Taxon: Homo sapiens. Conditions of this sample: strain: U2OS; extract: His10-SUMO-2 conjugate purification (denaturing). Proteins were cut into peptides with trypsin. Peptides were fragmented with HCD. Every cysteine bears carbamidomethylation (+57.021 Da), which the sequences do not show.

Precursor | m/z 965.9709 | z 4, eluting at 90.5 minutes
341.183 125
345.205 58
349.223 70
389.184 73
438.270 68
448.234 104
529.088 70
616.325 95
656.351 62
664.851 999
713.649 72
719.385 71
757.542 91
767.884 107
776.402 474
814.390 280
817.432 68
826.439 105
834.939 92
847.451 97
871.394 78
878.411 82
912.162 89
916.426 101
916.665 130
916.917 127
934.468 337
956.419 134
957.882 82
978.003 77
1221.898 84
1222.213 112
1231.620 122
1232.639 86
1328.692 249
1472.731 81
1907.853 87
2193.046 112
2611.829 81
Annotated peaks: y3 448.23; y6 719.39; y7 776.40; y8 847.45; y9 934.47; y12 1231.62; y12++ 616.33; y13 1328.69; y13++ 664.85; y15 1472.73; y17++ 834.94; y13-NH3++ 656.35; y17-NH3++ 826.44; b5-H2O 438.27; internal-PVGS 341.18
Best match: ALASIYSPDHTNNSFSSNPSTPVGSPPSLSAGTAVWSR at M+1 - possible
Neutral mass: 3859.854 Da (M+1 peak)